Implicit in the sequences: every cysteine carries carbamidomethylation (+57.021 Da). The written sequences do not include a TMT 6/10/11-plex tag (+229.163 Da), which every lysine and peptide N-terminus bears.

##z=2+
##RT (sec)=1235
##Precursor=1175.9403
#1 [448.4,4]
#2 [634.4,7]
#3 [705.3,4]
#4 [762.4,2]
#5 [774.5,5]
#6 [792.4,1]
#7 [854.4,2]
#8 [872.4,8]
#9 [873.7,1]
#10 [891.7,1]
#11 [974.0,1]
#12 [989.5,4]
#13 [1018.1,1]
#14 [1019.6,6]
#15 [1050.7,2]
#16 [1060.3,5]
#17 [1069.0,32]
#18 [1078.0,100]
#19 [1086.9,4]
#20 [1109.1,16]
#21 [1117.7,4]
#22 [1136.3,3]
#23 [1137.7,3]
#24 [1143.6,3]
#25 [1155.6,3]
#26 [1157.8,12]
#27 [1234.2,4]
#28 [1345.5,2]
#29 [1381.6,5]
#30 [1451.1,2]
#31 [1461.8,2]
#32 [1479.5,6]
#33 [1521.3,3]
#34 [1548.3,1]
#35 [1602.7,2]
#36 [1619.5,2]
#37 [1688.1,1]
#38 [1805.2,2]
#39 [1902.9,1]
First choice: TSFS(+79.97)QEQSCDS(+79.97)AGEGSER (prob. 0.40); or TS(+79.97)FSQEQSCDS(+79.97)AGEGSER (prob. 0.35); or T(+79.97)SFSQEQSCDS(+79.97)AGEGSER (prob. 0.15)
Protein match: Rho GTPase-activating protein 12 (ARHGAP12, Q8IWW6); Residues: 191-208; Measured neutral mass: 2349.866 Da
Annotated peaks for the leading candidate: 448.4 (y4) | 705.3 (y7) | 762.4 (b5-H3PO4) | 774.5 (y8-H3PO4) | 872.4 (y8) | 891.7 (b6-H3PO4) | 989.5 (b6) | 1019.6 (b7-H3PO4) | 1117.7 (b7) | 1345.5 (y12-NH3) | 1381.6 (b10-H3PO4) | 1479.5 (b10)

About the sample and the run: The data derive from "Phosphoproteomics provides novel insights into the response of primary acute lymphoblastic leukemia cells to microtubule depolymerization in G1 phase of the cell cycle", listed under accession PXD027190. Organism: Homo sapiens. Recorded for this sample: strain: ALL-5 primary acute lymphoblastic leukemia cells; material: cells (G1 phase, elutriated); health: acute lymphoblastic leukemia; medium: Iscove's Modified Dulbecco's Medium with supplements; extract: phosphopeptide enriched (TiO2 and Fe-NTA). Protease used: trypsin. Data acquired on Orbitrap Fusion Lumos. Low-resolution MS/MS; allow 0.5 m/z on fragment masses.